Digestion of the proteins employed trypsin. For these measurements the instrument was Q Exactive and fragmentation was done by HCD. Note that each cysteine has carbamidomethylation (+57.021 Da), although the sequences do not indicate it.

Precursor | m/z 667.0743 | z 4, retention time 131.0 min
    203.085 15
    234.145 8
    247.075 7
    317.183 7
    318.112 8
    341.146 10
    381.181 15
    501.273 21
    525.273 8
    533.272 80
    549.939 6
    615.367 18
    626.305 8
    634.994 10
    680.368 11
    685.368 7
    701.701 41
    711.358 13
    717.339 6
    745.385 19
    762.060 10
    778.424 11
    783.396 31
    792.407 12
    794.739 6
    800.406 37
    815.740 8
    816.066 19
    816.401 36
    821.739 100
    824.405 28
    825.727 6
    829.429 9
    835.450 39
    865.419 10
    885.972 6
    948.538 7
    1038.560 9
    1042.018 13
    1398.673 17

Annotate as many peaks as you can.
b2 203.085; y2 234.145; internal MD 247.075; y3-CH4SO 317.183; b3 318.112; y3 381.181; y9-CH4SO++ 501.273; y9++ 533.272; y15+++ 549.939; y11++ 626.305; y17+++ 634.994; y19+++ 701.701; y13++ 711.358; y20+++ 745.385; y21+++ 783.396; y15-CH4SO++ 792.407; y22+++ 821.739; y15++ 824.405; y23+++ 865.419

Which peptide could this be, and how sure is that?
- AMDNMTVRVPEAVADVRQSVDM(ox)SK (confidence 0.99)

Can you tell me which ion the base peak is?
At m/z 821.739 the ion is y22+++, which denotes the last 22 residues (DNMTVRVPEAVADVRQSVDMSK), charge 3+.

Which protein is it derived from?
Adrenodoxin, mitochondrial (Fdx1, P46656), residues 163 to 186.